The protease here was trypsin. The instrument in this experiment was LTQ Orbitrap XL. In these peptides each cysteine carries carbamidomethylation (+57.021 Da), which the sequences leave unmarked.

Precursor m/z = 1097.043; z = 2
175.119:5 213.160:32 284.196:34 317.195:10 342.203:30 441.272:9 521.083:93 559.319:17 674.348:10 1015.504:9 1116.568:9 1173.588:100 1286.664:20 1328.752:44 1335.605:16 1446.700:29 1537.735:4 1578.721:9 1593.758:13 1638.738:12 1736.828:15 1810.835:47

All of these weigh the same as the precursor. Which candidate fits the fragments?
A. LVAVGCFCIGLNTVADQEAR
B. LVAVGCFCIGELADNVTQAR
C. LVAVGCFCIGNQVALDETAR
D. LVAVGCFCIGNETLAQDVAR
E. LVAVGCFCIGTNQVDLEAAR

LVAVGCFCIGTNQVDLEAAR, choice E.

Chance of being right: 0.99
Annotation: {"y11": 1173.59, "y16": 1810.84, "b3": 284.20, "b2": 213.16, "y13": 1446.70, "y12": 1286.66, "y5": 559.32, "y14": 1593.76, "y3": 317.20, "y6": 674.35, "y9": 1015.50, "y10": 1116.57, "y1": 175.12}